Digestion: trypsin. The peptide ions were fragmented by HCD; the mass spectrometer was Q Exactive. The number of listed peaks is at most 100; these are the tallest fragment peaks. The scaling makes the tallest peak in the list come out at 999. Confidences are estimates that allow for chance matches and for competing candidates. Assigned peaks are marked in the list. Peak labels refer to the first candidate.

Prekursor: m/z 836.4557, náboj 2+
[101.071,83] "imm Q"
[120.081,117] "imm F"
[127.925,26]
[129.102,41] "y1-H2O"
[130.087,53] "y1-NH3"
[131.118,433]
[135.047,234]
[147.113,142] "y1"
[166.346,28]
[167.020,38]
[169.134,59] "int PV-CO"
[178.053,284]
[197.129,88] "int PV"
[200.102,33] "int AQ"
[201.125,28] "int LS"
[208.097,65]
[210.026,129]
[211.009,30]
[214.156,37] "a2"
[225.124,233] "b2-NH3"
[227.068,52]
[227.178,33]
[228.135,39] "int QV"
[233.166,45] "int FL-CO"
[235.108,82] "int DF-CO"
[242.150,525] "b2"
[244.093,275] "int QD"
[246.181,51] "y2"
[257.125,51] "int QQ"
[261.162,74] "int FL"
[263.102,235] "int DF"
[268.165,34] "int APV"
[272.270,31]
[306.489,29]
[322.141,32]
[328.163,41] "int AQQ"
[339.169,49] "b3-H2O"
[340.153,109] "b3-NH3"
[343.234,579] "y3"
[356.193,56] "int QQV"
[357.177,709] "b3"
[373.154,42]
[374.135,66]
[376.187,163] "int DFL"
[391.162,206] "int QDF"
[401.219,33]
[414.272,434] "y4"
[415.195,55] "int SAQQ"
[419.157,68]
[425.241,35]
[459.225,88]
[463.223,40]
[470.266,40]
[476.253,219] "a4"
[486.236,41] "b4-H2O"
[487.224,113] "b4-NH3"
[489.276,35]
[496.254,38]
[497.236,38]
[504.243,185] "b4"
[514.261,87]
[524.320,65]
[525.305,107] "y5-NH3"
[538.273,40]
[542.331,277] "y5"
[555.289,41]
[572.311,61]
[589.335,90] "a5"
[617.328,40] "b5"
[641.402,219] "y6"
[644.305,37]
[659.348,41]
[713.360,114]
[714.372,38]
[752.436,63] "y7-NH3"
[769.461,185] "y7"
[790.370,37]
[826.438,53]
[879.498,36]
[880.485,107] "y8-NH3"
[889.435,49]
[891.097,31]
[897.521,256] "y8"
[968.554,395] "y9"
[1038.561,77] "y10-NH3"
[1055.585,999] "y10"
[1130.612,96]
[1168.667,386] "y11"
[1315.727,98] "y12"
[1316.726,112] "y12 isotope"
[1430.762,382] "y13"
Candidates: {"LQDFLSAQQVQAPVK": 0.99}
Mods: none
Calculated mass: 1670.8992 Da
Share of listed intensity explained: 76%
Bond coverage: 13 of 14
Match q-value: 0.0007
Protein match: Protein-arginine deiminase type-4 (PADI4, Q9UM07)
Location: 447-461
Organism: Homo sapiens
Termini: one end was not made by the enzyme